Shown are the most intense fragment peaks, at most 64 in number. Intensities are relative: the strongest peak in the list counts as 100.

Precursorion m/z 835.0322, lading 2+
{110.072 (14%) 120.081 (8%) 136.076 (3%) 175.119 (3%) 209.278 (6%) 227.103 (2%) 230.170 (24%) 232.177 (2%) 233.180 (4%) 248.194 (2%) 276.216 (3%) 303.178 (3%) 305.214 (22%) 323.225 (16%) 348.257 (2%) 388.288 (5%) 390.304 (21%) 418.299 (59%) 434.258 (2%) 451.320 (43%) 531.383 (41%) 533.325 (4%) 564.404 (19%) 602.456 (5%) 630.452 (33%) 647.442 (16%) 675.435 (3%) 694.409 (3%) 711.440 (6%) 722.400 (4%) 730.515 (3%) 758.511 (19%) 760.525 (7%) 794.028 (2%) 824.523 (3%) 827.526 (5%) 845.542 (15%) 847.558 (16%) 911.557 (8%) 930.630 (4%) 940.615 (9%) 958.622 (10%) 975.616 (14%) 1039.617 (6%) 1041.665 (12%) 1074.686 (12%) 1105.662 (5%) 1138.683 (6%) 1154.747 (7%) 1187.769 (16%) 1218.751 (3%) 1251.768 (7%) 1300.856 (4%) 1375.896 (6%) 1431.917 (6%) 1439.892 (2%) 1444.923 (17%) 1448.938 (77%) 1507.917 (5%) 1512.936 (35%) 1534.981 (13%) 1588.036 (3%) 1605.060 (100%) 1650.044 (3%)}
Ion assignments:
mz,ion
451.320,y1 +K[TMTpro]
564.404,y2 +L
711.440,y3 +M[Oxidation]
824.523,y4 +L
911.557,y5 +S
1039.617,y6 +Q
1138.683,y7 +V
1251.768,y8 +L
418.299,b1 +[TMTpro]-I
531.383,b2 +L
630.452,b3 +V
758.511,b4 +Q
845.542,b5 +S
958.622,b6 +L
1105.662,b7 +M[Oxidation]
1218.751,b8 +L
647.442,y3-CH4SO
694.409,y3-NH3
760.525,y4-CH4SO
847.558,y5-CH4SO
975.616,y6-CH4SO
1074.686,y7-CH4SO
1187.769,y8-CH4SO
827.526,b5-H2O
940.615,b6-H2O
1041.665,b7-CH4SO
1154.747,b8-CH4SO
390.304,a1
602.456,a3
730.515,a4
930.630,a6
305.214,tag ion
Best hit: [TMTpro]-ILVQSLM[Oxidation]LK[TMTpro] (confidence 99%)
Modified residues: a TMTpro tag on the N-terminus, oxidation on M7 and a TMTpro tag on K9
Precursor mass error: -0.4 ppm
Explained intensity: 54%
Bonds covered: 8 of 8
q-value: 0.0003
Protein: Copine-3 (LOC103058767, A0A9F2Q4K8)
Organism: Python bivittatus

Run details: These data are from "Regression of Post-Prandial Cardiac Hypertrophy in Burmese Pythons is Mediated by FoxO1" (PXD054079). The origin of the sample is Python bivittatus. Sample details: material: heart ventricle tissue; mixed: pooled feeding timepoints (TMT multiplex). enzyme=trypsin. Measurements were performed with Q Exactive HF-X as the instrument. Multiply charged fragments may be listed at their singly charged m/z, since the data were charge-deconvoluted.